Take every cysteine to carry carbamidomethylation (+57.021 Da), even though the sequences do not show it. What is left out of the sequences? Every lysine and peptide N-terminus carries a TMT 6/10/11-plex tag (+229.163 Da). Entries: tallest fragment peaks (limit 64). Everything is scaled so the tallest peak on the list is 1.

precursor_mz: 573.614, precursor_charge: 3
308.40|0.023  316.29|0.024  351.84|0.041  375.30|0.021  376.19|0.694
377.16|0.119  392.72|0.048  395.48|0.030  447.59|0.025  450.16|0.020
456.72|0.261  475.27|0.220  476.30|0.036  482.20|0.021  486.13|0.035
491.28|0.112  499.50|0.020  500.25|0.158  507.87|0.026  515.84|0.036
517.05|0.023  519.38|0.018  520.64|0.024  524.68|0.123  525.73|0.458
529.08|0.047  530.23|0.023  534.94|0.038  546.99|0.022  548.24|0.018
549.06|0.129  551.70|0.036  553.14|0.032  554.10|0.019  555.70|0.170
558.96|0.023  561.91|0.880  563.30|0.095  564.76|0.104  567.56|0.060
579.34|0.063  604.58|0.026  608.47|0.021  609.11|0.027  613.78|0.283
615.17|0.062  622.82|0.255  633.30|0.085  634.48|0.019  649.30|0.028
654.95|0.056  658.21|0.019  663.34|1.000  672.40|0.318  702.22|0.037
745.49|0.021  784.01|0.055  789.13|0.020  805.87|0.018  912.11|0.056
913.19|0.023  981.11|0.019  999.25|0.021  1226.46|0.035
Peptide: S[Phospho]EEEQSSASVK
Estimated confidence: very strong
Modifications: phosphorylation on S1; Chemical formula: C62[13C]8H118N15[15N]2O30P; Intensity explained: 76%; Bond coverage: 9 of 10; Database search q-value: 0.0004; From protein: Heterogeneous nuclear ribonucleoproteins C1/C2 (Hnrnpc, Q9Z204); Protein's organism: Mus musculus; Measured neutral mass: 1717.820 Da
Fragment annotation:
663.34 → b10-H2O++
561.91 → y3+
376.19 → y1+
525.73 → b2+
672.40 → b10++
613.78 → b9-H2O++
456.72 → b5++
622.82 → b9++
475.27 → y2+
500.25 → b6++
377.16 → y1+ M+1
491.28 → b6-H2O++
633.30 → y4+
615.17 → y4-H2O+
654.95 → b3+
912.11 → b5+
784.01 → b4+
702.22 → y5-H2O+
476.30 → y2+ M+1
507.87 → b2-H2O+
913.19 → b5+ M+1
999.25 → b6+
634.48 → y4+ M+1

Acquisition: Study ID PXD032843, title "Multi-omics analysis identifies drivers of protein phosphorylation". Species sampled: Mus musculus. Recorded for this sample: strain: Collaborative Cross strains (mixed in multiplex); material: liver; treatment: fasted 6 hours; extract: Fe-NTA phosphopeptide enrichment; multiplexed samples: male and female mice of 58 Collaborative Cross strains plus pooled reference. The proteins underwent trypsin digestion. The data were collected using CID fragmentation. Fragments were measured at unit resolution, so match them within 0.5 m/z.